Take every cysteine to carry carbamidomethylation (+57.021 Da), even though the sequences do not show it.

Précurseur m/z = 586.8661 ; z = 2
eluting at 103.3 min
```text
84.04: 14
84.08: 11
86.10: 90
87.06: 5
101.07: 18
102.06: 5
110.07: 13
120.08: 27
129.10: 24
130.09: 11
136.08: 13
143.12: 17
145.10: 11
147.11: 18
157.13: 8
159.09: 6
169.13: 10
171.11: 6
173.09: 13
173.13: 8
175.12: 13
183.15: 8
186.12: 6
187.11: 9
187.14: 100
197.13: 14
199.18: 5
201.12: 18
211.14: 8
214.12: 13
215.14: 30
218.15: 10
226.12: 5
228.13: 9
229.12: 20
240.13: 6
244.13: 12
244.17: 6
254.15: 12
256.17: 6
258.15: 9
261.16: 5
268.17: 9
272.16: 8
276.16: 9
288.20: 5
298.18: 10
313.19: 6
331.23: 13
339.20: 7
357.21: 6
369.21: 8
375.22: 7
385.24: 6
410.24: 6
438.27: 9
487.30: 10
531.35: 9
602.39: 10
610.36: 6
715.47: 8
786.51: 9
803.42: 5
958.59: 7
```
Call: TLTAAIATVLAK - confident
Modifications: none; Share of listed intensity explained: 58%; Neutral mass: 1171.718 Da; Peptide ends: one end was not made by the enzyme; Stretches of unproven order: T1-L2, T3-A4, T8-V9
Fragment annotation:
m/z 147.11: y1
m/z 218.15: y2
m/z 331.23: y3
m/z 531.35: y5
m/z 602.39: y6
m/z 715.47: y7
m/z 786.51: y8
m/z 958.59: y10
m/z 215.14: b2
m/z 129.10: y1-H2O
m/z 130.09: y1-NH3
m/z 201.12: y2-NH3
m/z 385.24: y8-NH3++
m/z 197.13: b2-H2O
m/z 298.18: b3-H2O
m/z 369.21: b4-H2O
m/z 187.14: a2
m/z 145.10: int TA-CO
m/z 173.09: int TA
m/z 226.12: int TAA-H2O
m/z 244.13: int TAA
m/z 254.15: int ATV-H2O
m/z 256.17: int AAI
m/z 272.16: int ATV
m/z 357.21: int LTAA
m/z 84.08: immonium K-NH3
m/z 86.10: immonium L/I

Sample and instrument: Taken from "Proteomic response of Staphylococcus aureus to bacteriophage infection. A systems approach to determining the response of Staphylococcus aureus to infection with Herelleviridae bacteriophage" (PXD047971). Sample from Staphylococcus aureus. Experimental condition: strain: SA191REV (sequence type 239); material: cells; medium: LB. The enzyme used for digestion was trypsin. Instrument | Q Exactive HF.